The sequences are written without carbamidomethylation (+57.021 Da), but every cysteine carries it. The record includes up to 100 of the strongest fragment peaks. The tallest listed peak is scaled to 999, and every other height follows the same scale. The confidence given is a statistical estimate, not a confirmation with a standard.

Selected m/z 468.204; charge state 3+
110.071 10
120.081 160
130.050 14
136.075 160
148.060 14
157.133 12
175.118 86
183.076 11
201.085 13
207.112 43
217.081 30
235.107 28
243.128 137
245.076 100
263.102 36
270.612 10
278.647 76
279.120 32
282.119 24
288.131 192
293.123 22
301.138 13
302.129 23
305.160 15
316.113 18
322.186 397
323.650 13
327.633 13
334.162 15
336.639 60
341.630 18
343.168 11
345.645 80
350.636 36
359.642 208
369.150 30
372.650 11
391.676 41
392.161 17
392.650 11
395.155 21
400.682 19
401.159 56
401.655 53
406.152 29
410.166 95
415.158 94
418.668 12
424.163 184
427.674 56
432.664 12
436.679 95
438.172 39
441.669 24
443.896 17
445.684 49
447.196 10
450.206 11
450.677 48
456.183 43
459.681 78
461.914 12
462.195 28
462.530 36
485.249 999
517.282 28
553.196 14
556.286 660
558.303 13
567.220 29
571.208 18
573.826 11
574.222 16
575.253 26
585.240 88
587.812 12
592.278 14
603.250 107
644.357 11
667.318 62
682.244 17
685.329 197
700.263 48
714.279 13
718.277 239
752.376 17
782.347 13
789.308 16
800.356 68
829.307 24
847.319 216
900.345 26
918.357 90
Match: GSHSSFDEAYFR
Conf.: 0.99
Mods: none
Molecular formula: C62H83N17O21
Calculated mass: 1401.5949 Da
Bond coverage: 9 of 11
Measured neutral mass: 1401.590 Da
Peak annotations: Imm-H at 110.071, Imm-F at 120.081, Imm-Y at 136.075, y_1 at 175.118, int. EA-H2O at 183.076, int. EA at 201.085, int. SF-CO at 207.112, int. DE-CO at 217.081, int. SF at 235.107, y_3++ at 243.128, int. DE at 245.076, int. FD at 263.102, y_4++ at 278.647, b_3 at 282.119, b_6-H2O++ at 293.123, b_6++ at 302.129, y_2-NH3 at 305.160, int. DEA at 316.113, y_2 at 322.186, y_5-H2O++ at 334.162, y_5++ at 343.168, b_7-H2O++ at 350.636, b_7++ at 359.642, b_4 at 369.150, y_6-H2O++ at 391.676, y_6++ at 400.682, b_8-H2O++ at 415.158, b_8++ at 424.163, b_5-H2O at 438.172, b_9-H2O++ at 450.677, b_5 at 456.183, b_9++ at 459.681, precursor-NH3+++ at 462.530, y_3 at 485.249, y_4 at 556.286, a_6 at 575.253, b_6-H2O at 585.240, b_6 at 603.250, y_5-H2O at 667.318, y_5 at 685.329, b_7-H2O at 700.263, b_7 at 718.277, y_6-H2O at 782.347, y_6 at 800.356, b_8-H2O at 829.307, b_8 at 847.319, b_9-H2O at 900.345, b_9 at 918.357

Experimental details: The sample: run type: standard. Method used for fragmentation: HCD. The peptides are synthetic standards.